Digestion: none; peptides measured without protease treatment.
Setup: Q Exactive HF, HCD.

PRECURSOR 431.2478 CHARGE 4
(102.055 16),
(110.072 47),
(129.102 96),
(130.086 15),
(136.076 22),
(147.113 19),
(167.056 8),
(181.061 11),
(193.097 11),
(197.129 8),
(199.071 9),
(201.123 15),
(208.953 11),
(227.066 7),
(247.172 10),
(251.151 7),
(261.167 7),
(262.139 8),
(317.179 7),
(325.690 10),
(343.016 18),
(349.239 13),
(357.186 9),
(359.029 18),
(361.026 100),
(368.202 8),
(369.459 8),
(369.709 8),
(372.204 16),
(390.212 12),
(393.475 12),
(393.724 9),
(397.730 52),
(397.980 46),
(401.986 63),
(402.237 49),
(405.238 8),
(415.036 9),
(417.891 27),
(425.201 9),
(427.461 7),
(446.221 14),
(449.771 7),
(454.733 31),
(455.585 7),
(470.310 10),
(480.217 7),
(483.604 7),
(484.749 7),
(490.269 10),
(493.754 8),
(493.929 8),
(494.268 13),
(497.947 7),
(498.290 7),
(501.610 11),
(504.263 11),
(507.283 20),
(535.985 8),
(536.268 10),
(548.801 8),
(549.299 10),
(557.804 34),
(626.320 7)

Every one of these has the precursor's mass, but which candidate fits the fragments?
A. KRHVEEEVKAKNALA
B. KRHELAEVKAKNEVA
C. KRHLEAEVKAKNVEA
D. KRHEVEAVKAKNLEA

A fits best.

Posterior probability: 99%
Ion assignments:
261.167,b4 2+
325.690,b5 2+
390.212,b6 2+
454.733,b7 2+
504.263,b8 2+
483.604,b12 3+
507.283,b13 3+
405.238,b3-NH3
317.179,b5-NH3 2+
446.221,b7-NH3 2+
102.055,imm. E
110.072,imm. H